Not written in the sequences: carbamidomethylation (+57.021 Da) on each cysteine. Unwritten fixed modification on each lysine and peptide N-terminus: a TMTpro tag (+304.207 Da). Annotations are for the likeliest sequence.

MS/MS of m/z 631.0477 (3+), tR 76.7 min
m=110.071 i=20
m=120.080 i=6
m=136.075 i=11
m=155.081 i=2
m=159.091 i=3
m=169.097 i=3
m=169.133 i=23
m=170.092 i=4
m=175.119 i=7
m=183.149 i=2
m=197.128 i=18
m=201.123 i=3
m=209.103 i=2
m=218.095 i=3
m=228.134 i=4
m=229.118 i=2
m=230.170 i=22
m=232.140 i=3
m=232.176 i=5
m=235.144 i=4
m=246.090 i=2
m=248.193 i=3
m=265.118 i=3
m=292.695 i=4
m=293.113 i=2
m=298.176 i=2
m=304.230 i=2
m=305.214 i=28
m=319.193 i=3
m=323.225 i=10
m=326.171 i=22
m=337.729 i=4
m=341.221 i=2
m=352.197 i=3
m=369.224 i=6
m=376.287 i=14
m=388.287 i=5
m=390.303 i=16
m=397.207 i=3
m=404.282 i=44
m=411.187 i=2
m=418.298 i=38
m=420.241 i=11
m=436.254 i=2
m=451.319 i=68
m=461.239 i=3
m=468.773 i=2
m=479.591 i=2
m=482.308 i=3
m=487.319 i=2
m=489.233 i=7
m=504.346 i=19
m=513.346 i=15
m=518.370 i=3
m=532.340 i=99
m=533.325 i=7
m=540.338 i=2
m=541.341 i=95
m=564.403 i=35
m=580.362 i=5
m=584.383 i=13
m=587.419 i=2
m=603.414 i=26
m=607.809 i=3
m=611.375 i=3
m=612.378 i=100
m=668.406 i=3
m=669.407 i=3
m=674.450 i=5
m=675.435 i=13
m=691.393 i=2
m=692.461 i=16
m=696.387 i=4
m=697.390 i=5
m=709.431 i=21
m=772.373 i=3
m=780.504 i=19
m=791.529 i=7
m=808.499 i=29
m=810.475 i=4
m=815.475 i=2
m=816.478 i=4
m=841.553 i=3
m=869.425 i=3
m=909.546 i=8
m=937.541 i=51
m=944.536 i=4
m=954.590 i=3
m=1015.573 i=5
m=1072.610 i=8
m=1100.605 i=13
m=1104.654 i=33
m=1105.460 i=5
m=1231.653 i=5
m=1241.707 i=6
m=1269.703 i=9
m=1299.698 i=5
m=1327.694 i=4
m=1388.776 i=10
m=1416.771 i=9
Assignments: immonium H at 110.071, immonium Y at 136.075, int. AP at 169.097, int. PV-CO at 169.133, int. PV at 197.128, int. VE-CO at 201.123, int. HA at 209.103, int. VQ at 228.134, int. VE at 229.118, int. EY-CO at 265.118, int. EY at 293.113, tag ion at 305.214, int. PVE at 326.171, a1 at 376.287, int. APVE at 397.207, b1 at 404.282, y1 at 451.319, int. PVEY at 489.233, a2 at 513.346, b2 at 541.341, y2 at 564.403, a3 at 584.383, b3 at 612.378, y3-H2O at 674.450, y3-NH3 at 675.435, y3 at 692.461, b4 at 709.431, a5 at 780.504, y4 at 791.529, b5 at 808.499, a6 at 909.546, b6 at 937.541, y5 at 954.590, a7 at 1072.610, b7 at 1100.605
First choice: VHAPVEYVQIK 99%
Calculated mass: 1890.1224 Da; Precursor mass error: -0.6 ppm; Bonds covered: 10 of 10; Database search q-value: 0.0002; Precursor neutral mass: 1890.121 Da; Order taken from the database: none

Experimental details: Organism(s): Mus musculus. The sample: material: chondrocytes; extract: total protein (unenriched); fraction: 10. The peptides result from digestion with trypsin. Instrument: Orbitrap Fusion Lumos.